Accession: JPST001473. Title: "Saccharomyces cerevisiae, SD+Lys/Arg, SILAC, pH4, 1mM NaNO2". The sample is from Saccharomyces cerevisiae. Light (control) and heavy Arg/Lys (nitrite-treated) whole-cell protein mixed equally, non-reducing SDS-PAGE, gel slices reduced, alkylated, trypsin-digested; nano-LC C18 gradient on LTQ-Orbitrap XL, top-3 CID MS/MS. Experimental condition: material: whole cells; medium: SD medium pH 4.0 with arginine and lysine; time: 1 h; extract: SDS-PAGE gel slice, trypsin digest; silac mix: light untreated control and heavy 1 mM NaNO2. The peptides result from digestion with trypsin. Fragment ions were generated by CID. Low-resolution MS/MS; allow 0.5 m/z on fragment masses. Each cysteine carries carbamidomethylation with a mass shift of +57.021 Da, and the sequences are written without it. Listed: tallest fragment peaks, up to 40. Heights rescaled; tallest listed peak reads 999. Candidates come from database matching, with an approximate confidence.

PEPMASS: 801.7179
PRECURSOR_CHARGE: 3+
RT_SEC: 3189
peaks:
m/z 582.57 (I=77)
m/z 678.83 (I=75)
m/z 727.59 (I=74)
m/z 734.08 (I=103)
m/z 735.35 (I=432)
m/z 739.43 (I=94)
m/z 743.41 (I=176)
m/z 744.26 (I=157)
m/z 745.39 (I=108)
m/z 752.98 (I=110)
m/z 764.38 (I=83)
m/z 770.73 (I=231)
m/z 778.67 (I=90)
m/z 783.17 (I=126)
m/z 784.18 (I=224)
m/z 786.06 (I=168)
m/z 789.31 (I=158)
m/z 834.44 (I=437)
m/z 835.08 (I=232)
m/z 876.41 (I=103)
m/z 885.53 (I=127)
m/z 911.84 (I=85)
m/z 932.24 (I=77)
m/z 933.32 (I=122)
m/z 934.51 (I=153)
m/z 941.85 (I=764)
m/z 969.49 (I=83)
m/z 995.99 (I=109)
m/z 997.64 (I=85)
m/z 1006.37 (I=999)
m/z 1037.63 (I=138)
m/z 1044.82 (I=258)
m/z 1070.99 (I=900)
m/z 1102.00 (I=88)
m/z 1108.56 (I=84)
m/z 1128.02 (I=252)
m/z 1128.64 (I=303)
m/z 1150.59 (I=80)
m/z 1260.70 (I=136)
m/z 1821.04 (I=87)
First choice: ISEN[+0.9840]GQRDLDRIAAQTLEEDE, good; alternatively ISENGQ[+0.9840]RDLDRIAAQTLEEDE, speculative
Positional isomers that this scan does not fully resolve.
Formula: C97H159N29O42
Calculated mass: 2402.1197 Da
Explained intensity: 61%
Bonds covered: 11 of 20
Stretches of unproven order: N4-A13
Identified fragments (top candidate): 735.35 (y6); 752.98 (b20+++); 764.38 (y20+++); 770.73 (b14++); 834.44 (b15++); 876.41 (b16-H2O++); 885.53 (b16++); 934.51 (y8); 941.85 (b17++); 997.64 (b18-H2O++ or b9-NH3); 1006.37 (b18++); 1037.63 (y18++); 1070.99 (b19++); 1102.00 (y19++); 1128.64 (b20++)